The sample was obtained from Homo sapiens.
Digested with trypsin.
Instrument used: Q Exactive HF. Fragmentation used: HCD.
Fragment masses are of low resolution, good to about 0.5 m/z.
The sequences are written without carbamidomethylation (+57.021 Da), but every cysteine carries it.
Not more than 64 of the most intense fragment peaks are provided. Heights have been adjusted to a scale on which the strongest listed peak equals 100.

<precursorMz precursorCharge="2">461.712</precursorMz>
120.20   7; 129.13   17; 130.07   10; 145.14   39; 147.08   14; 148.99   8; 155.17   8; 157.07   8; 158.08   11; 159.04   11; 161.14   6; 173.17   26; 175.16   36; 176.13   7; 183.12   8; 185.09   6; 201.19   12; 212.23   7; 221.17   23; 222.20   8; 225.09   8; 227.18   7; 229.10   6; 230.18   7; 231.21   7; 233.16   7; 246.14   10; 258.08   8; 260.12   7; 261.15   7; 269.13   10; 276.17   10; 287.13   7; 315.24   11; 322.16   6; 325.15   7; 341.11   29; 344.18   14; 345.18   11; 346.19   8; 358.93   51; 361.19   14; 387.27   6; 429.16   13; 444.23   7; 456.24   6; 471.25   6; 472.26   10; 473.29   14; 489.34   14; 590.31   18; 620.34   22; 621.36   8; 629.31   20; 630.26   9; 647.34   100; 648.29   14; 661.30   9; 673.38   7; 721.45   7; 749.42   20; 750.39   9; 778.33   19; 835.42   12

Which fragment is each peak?
y1 +R: 175.16
y2 +W: 361.19
y3 +Q: 489.34
y4 +T: 590.31
y5 +G: 647.34
y6 +M: 778.33
y7 +G: 835.42
b2 +SG: 145.14
b3 +M: 276.17
y1-H2O: 157.07
y1-NH3: 158.08
y2-NH3: 344.18
y3-H2O: 471.25
y3-NH3: 472.26
y5-H2O: 629.31
b3-H2O: 258.08
immonium W: 159.04
y5-H2O iso1: 630.26
y5 iso1: 648.29

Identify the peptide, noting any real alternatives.
SGMGTQWR, 99%

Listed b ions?
b2 and b3.

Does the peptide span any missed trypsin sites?
Zero.

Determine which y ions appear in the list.
y1, y2, y3, y4, y5, y6 and y7.

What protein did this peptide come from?
Fatty acid synthase (FASN, P49327), residues 497 to 504.